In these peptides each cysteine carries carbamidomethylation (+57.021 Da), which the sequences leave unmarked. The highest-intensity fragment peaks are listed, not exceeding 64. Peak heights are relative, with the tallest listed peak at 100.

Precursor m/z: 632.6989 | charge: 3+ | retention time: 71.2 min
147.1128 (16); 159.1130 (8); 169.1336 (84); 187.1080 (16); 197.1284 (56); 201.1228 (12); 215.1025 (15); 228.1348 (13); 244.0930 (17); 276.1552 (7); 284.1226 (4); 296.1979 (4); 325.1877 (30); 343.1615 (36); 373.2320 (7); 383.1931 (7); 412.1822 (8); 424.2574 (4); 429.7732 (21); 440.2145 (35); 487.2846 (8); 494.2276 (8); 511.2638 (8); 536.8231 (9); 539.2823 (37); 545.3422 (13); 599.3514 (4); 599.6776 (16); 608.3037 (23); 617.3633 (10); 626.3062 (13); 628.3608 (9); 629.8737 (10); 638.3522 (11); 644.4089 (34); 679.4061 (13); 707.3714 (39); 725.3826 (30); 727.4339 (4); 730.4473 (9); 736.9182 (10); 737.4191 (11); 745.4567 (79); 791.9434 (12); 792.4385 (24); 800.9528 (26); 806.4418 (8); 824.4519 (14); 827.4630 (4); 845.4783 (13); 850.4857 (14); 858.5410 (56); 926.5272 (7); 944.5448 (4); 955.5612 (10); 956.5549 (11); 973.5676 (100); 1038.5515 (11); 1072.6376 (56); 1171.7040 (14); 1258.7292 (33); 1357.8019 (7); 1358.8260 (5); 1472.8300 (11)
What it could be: {"VPVQDVSVVDLTVRLEK": "fairly high, 95%"}
Molecular formula: C84H146N22O27
Bond coverage: 15 of 16
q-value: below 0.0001
Protein's organism: Dreissena polymorpha
Precursor neutral mass: 1895.075 Da
Fragment annotation:
147.1128	y1
276.1552	y2
545.3422	y4
644.4089	y5
745.4567	y6
373.2320	y6^2+
858.5410	y7
429.7732	y7^2+
973.5676	y8
487.2846	y8^2+
1072.6376	y9
536.8231	y9^2+
1171.7040	y10
1258.7292	y11
629.8737	y11^2+
1357.8019	y12
679.4061	y12^2+
1472.8300	y13
736.9182	y13^2+
800.9528	y14^2+
850.4857	y15^2+
599.6776	y16^3+
197.1284	b2
296.1979	b3
424.2574	b4
539.2823	b5
638.3522	b6
725.3826	b7
824.4519	b8
1038.5515	b10
955.5612	y8-H2O
791.9434	y14-H2O^2+
792.4385	y14-NH3^2+
707.3714	b7-H2O
806.4418	b8-H2O
169.1336	a2
159.1130	internal VS-CO
187.1080	internal VS
201.1228	internal TV
215.1025	internal DV
228.1348	internal VQ
244.0930	internal QD
325.1877	internal PVQ
343.1615	internal VQD
440.2145	internal PVQD
737.4191	y13^2+ iso1

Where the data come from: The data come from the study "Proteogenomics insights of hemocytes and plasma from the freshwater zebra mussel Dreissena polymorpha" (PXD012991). Source organism: Dreissena polymorpha. The protein sample was treated with trypsin for digestion. Data were collected on Q Exactive.